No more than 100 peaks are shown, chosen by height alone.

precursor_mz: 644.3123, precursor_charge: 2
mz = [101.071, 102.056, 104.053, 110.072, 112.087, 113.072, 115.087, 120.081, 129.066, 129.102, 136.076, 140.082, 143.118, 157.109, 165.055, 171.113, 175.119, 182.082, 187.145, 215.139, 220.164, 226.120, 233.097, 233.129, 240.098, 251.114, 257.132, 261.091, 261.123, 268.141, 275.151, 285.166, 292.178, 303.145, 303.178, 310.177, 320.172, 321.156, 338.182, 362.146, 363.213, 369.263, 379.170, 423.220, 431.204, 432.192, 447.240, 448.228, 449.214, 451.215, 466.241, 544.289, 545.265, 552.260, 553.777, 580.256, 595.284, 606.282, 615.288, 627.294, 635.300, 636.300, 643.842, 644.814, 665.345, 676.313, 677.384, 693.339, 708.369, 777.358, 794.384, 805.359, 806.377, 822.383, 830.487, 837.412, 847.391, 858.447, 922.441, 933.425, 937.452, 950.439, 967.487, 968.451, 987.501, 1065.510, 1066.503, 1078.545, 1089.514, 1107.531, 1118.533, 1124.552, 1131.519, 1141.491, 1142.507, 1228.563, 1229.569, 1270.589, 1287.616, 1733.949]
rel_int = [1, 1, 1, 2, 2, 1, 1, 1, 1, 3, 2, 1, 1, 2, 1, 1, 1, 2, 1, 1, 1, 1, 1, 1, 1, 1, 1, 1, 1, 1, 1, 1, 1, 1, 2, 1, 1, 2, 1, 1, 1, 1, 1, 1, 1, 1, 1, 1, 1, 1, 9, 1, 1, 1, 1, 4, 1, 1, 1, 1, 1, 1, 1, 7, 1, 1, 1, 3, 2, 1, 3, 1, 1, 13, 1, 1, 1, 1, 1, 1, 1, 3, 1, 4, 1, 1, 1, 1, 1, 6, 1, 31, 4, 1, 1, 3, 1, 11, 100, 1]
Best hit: RYMELEQRY
Estimated probability: 0.99
PTMs: none; Formula: C56H86N16O17S; Error: +1.8 ppm; Bonds covered: 8 of 8; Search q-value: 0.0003; From protein: Cytospin-A (SPECC1L, Q69YQ0); Position in protein: 487-495; Organism: Homo sapiens; Measured neutral mass: 1286.610 Da; Order not shown by the fragments: none
Fragment annotation: prec (1287.616) | b6 (822.383) | y3 (466.241) | b4 (580.256) | y7 (968.451) | y8 (1131.519) | b5 (693.339) | a6 (794.384) | b7 (950.439) | immonium Y (136.076) | y5 (708.369) | y2-NH3 (321.156) | y1 (182.082) | immonium R-NH3 (112.087) | b6-NH3 (805.359) | b8++ (553.777) | y6 (837.412) | immonium Q (101.071) | immonium E (102.056) | b3 (451.215) | b8-NH3 (1089.514) | immonium M (104.053) | a5 (665.345) | a4 (552.260) | y2 (338.182) | y3-NH3 (449.214) | b8-NH3++ (545.265) | b2-NH3 (303.145) | a7 (922.441) | b5-NH3 (676.313) | y4 (595.284) | y3-H2O (448.228) | b2 (320.172) | a3 (423.220) | a2 (292.178)

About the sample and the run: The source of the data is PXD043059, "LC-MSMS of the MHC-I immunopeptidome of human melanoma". Sample species: Homo sapiens. Recorded for this sample: extract: MHC class I immunoprecipitated peptides. Prep note: protease digestion skipped. Spectra were acquired on orbitrap.